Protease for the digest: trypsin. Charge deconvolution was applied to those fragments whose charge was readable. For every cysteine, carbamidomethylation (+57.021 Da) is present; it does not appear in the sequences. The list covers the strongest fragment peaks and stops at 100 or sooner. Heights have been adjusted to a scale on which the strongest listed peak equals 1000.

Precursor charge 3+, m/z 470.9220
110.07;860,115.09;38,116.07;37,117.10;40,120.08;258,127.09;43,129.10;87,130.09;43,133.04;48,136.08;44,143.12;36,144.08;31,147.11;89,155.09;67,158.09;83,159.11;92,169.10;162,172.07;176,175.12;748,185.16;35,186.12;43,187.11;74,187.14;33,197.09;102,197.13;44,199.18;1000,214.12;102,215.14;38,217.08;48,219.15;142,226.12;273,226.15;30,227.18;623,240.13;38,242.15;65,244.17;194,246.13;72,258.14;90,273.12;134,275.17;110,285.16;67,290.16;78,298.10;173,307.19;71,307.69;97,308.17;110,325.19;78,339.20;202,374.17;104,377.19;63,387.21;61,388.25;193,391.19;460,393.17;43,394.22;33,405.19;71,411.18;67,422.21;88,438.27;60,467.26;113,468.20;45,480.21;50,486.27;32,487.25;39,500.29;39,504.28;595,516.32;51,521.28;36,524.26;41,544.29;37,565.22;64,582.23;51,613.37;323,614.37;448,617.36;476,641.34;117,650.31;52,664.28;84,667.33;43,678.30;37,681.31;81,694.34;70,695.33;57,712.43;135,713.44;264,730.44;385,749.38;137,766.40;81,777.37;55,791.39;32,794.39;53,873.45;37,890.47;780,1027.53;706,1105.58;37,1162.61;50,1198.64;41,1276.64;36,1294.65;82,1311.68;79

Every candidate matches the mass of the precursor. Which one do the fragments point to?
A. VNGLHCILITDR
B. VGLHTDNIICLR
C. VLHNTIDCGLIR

Result: A, VNGLHCILITDR.

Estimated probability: 99%
Assignments:
199.18	int(IL-CO)
110.07	imm(H)
890.47	y7
175.12	y1
1027.53	y8
227.18	int(IL)
504.28	y4
617.36	y5
391.19	y3
730.44	y6
172.07	int(NG)
298.10	int(HC)
712.43	y6-H2O
273.12	y2-NH3
308.17	int(GLH)
374.17	y3-NH3
214.12	b2
197.09	b2-NH3
422.21	int(NGLH)
664.28	b6-NH3
158.09	y1-NH3
1294.65	y11-NH3
766.40	a7
681.31	b6
1311.68	y11
411.18	int(LHC)
285.16	int(NGL)
777.37	b7-NH3
794.39	b7
217.08	int(TD)
133.04	imm(C(cam))
468.20	int(GLHC)
197.13	int(IT-H2O)
186.12	a2
524.26	int(LHCI)
487.25	y4-NH3
500.29	int(CILI)
215.14	int(IT)
873.45	y7-NH3
521.28	b5
187.14	int(IT-CO)
486.27	y4-H2O
144.08	int(NG-CO)